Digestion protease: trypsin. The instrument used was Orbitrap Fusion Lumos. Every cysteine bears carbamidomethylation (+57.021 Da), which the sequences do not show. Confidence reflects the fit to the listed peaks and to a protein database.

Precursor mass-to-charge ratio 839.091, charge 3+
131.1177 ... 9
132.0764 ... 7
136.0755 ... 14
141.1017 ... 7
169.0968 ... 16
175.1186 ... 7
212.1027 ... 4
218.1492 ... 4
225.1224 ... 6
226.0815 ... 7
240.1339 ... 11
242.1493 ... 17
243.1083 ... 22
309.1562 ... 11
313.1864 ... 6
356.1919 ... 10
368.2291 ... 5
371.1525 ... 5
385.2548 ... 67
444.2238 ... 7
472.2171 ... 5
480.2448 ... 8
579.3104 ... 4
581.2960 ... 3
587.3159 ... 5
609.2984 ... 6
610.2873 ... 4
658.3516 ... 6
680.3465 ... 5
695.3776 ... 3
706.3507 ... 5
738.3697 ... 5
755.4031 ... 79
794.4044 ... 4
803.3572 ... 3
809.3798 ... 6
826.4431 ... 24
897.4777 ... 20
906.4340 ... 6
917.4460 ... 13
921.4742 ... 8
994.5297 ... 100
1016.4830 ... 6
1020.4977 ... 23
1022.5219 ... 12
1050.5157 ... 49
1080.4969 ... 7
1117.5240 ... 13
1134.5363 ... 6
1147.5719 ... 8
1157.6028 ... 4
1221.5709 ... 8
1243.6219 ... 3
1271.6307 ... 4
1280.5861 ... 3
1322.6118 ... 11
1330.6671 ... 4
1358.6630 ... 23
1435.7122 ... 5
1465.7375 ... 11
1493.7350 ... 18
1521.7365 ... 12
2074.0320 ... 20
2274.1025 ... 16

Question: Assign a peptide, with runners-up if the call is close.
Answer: {"LQAEPRPEEPPNYPAAPASDPLR": "99%"}

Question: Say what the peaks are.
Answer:
m/z 136.0755: Y immonium
m/z 141.1017: internal PA-CO
m/z 169.0968: internal PA
m/z 175.1186: y1
m/z 212.1027: internal PN
m/z 225.1224: b2-NH3
m/z 240.1339: internal PAA
m/z 242.1493: b2
m/z 309.1562: internal PPN
m/z 313.1864: b3
m/z 368.2291: y3-NH3
m/z 371.1525: internal PASD
m/z 385.2548: y3
m/z 472.2171: internal PPNY
m/z 581.2960: internal PASDPL
m/z 587.3159: y5
m/z 609.2984: internal PRPEE
m/z 658.3516: y6
m/z 695.3776: b6
m/z 706.3507: internal PRPEEP
m/z 738.3697: y7-NH3
m/z 755.4031: y7
m/z 826.4431: y8
m/z 897.4777: y9
m/z 921.4742: b8
m/z 994.5297: y10
m/z 1022.5219: a9
m/z 1050.5157: b9
m/z 1147.5719: b10
m/z 1157.6028: y11
m/z 1271.6307: y12
m/z 1330.6671: a12
m/z 1358.6630: b12
m/z 1465.7375: y14
m/z 1493.7350: a13
m/z 1521.7365: b13
m/z 2074.0320: y19
m/z 2274.1025: y21

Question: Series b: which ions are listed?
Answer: b2, b3, b6, b8, b9, b10, b12 and b13.

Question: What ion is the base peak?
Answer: The peak at m/z 994.5297 is the ion y10, which here means the last 10 residues (PAAPASDPLR), charge 1+.

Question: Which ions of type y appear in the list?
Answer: y1, y3, y5, y6, y7, y8, y9, y10, y11, y12, y14, y19 and y21.